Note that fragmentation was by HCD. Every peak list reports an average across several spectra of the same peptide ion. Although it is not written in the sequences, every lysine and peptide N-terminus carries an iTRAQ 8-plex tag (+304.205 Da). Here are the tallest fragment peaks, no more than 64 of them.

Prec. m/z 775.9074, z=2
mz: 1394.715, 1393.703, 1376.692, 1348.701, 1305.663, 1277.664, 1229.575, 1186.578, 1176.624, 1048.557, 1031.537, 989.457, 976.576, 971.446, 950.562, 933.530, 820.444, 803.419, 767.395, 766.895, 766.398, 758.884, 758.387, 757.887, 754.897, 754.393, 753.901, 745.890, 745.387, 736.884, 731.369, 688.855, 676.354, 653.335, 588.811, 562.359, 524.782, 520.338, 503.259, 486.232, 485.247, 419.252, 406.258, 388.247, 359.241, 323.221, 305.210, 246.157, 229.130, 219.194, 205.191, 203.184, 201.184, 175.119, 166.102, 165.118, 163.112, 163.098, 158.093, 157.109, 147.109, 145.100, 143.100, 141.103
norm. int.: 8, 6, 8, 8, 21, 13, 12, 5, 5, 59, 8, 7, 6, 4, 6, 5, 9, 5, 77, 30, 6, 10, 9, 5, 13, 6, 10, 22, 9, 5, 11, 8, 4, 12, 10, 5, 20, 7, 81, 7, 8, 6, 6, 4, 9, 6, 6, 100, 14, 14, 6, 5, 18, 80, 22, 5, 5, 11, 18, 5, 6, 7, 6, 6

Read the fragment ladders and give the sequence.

The neutral mass of the precursor (m/z 775.9074, 2+) is 1549.800 Da.

y fragments, read from the C-terminus, starting with one water and one proton (19.018):
y1 175.119: +156.101 = R
y2 246.157: +71.038 = A
y4 503.259: +257.102 = a gap, perhaps A + W, or E + Q
y6 731.369: +228.110 = a gap, perhaps D + L/I, or E + V, or M + P
y8 989.457: +258.088 = a mass that would fit E + E
Going from the last y ion to the whole peptide (MH+): 561.35 = a gap, perhaps R + T, after taking off the terminal +304.21

From a start of one proton (1.007), the b ions read from the N-terminal end:
b1 406.258: +405.251 = T with the terminal +304.21
b2 562.359: +156.101 = R
b4 820.444: +258.085 = a mass that would fit E + E
b5 933.530: +113.086 = L/I
b6 1048.557: +115.027 = D
b7 1176.624: +128.067 = Q
b8 1305.663: +129.039 = E
b9 1376.692: +71.029 = A
Step from the last b ion to MH+ less water: 156.10 = R

Combined: TR<gap 258.085>LDQEAR. These steps give only the mass of each gap. Read L as L or I.

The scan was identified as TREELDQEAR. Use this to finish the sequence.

- EE: calculated 258.085, observed 258.085
The peptide's calculated mass is 1549.800 Da.

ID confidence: very strong
Interpreted peaks: y1-H2O at 157.109, y1-NH3 at 158.093, y1 at 175.119, y2-NH3 at 229.130, y2 at 246.157, cleaved tag at 305.210, b1 at 406.258, y4-H2O at 485.247, y4-NH3 at 486.232, y4 at 503.259, b6 2+ at 524.782, b2 at 562.359, b7 2+ at 588.811, b8 2+ at 653.335, b9 2+ at 688.855, y6 at 731.369, p-H2O 2+ at 766.895, p-NH3 2+ at 767.395, b4-NH3 at 803.419, b4 at 820.444, b5 at 933.530, y8-H2O at 971.446, y8 at 989.457, b6-NH3 at 1031.537, b6 at 1048.557, b7 at 1176.624, a8 at 1277.664, b8 at 1305.663, a9 at 1348.701, b9 at 1376.692